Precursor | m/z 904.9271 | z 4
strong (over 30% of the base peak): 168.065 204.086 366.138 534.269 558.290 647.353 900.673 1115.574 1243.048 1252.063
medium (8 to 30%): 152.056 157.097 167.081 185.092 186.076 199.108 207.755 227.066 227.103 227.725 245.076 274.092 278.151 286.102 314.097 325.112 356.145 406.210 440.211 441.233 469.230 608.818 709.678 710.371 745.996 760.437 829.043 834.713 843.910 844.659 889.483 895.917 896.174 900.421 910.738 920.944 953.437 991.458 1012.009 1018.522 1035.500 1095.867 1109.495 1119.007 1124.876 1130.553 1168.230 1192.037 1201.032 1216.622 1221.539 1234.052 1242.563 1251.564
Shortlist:
#1 EDSPSESTGNGPPHLAHPNLDTFTPEELLQQMK, probability 90%
Mods: none | Elemental formula: C155H238N42O56S | Theoretical neutral mass: 3615.6788 Da | Precursor mass error: +0.1 ppm | Cleavages seen: 11 of 32
Peak labels: 278.151 y2; 406.210 y3; 534.269 y4; 647.353 y5; 760.437 y6; 889.483 y7; 1018.522 y8; 1115.574 y9; 558.290 y9++; 1216.622 y10; 608.818 y10++; 1095.867 y30+++; 1124.876 y31+++; 843.910 y31++++; 245.076 b2; 1201.032 b23++; 1251.564 b24++; 834.713 b24+++; 1012.009 y17-H2O++; 227.066 b2-H2O; 314.097 b3-H2O; 1192.037 b23-H2O++; 1242.563 b24-H2O++; 1243.048 b24-NH3++; 900.421 prec-H2O++++; 900.673 prec-NH3++++; 157.097 int. SP-CO; 167.081 int. SP-H2O; 185.092 int. SP; 199.108 int. TP; 227.103 int. PE; 356.145 int. PEE; 440.211 int. PNLD; 469.230 int. PEEL; 710.371 int. PEELLQ; 1252.063 b24++ isotope

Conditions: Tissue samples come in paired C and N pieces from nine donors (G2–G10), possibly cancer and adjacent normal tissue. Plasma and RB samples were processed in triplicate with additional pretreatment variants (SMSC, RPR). The digest was prepared with trypsin. The peptide ions were fragmented by HCD.